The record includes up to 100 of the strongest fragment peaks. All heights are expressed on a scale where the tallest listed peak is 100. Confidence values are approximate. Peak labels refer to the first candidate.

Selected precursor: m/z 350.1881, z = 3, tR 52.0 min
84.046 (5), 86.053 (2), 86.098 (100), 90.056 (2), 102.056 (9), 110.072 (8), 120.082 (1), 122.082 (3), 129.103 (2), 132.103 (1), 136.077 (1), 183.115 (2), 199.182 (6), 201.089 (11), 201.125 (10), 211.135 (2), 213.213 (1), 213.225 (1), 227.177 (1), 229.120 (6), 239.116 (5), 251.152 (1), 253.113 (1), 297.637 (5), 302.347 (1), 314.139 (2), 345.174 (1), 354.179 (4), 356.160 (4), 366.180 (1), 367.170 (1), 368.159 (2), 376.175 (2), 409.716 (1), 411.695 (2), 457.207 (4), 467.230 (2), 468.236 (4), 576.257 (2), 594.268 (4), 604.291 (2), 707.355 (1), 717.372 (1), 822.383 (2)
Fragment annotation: 90.056 y1 +A; 356.160 y3 +HE; 457.207 y4 +T; 594.268 y5 +H; 297.637 y5^2; 707.355 y6 +I; 354.179 y6^2; 822.383 y7 +D; 411.695 y7^2; 468.236 y8^2 +L; 227.177 b2 +LL; 201.089 y2-H2O; 576.257 y5-H2O; 345.174 y6-H2O^2; 199.182 a2; 201.125 int LD-CO; 229.120 int LD; 239.116 int HT; 251.152 int IH; 366.180 int DIH; 368.159 int THE; 376.175 int HTH; 467.230 int DIHT; 84.046 imm. E-H2O; 86.098 imm. L/I; 102.056 imm. E; 110.072 imm. H
Candidate peptides:
  LLDIHTHEA 99%
PTMs: none
Calculated mass: 1047.5349 Da
Cleavages seen: 7 of 8
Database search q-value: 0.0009
Precursor neutral mass: 1047.542 Da
Order taken from the database: H7-E8

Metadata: Taxonomy: Homo sapiens. Experimental condition: strain: HAP1; material: cultured cells; extract: HLA class I immunopeptides (W6/32 immunoprecipitation). The experiment did not involve protease digestion of the sample. Run on Q Exactive HF, fragmented with HCD.